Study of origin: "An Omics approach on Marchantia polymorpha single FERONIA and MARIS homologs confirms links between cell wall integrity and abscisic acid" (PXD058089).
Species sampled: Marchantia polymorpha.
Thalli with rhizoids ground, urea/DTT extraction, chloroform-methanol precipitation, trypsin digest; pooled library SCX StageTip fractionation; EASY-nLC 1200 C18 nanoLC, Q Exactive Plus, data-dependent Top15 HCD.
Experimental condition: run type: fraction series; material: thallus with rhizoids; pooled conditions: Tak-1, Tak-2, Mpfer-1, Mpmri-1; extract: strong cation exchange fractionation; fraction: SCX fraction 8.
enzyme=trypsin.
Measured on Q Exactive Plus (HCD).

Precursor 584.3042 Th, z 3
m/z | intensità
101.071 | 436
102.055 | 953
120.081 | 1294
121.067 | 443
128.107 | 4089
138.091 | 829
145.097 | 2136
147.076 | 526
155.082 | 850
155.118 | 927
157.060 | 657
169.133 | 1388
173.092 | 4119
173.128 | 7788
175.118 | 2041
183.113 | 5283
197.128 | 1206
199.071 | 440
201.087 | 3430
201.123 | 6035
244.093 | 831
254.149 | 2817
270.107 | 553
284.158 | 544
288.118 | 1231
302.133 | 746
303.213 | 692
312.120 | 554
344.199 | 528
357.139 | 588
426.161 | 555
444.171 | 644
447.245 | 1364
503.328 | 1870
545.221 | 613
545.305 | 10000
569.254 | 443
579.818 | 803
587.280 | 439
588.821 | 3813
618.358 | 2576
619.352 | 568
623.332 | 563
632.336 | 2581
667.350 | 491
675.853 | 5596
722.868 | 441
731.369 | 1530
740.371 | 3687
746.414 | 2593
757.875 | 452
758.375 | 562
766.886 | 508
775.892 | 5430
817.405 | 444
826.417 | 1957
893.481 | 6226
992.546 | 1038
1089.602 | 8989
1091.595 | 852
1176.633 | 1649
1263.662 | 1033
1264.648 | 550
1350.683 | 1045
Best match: VTAESSSPVFQDSLKR [99%]
Elemental formula: C75H123N21O27
Theoretical neutral mass: 1749.8897 Da
Error: +0.6 ppm
Matched intensity: 87%
Bonds covered: 14 of 15
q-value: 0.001
Source protein: ribose-5-phosphate isomerase (AXG93_4332s1150, A0A176W2D7)
Protein positions: 91-106
Measured neutral mass: 1749.891 Da
Termini: one end was not made by the enzyme
Interpreted peaks: 545.305: y9++ | 1089.602: y9+ | 173.128: a2+ | 893.481: y7+ | 201.123: b2+ | 675.853: y12++ | 775.892: y14++ | 183.113: b2-H2O+ | 173.092: int TA | 588.821: y10++ | 740.371: y13++ | 201.087: int AE | 254.149: b3-H2O+ | 746.414: y6+ | 632.336: y11++ | 618.358: y5+ | 145.097: int TA-CO | 175.118: y1+ | 826.417: y15++ | 503.328: y4+ | 1176.633: y10+ | 731.369: y13-H2O++ | 169.133: int PV-CO | 447.245: y7++ | 120.081: imm(F) | 288.118: int AES | 197.128: int PV | 992.546: y8+ | 1263.662: y11+ | 102.055: imm(E) | 155.082: int TA-H2O | 244.093: int QD | 579.818: y10-H2O++ | 302.133: int TAE | 303.213: y2+ | 623.332: y11-H2O++ | 270.107: int AES-H2O | 284.158: int SPV | 344.199: int PVF | 766.886: y14-H2O++ | 817.405: y15-H2O++ | 587.280: int PVFQD | 101.071: imm(Q)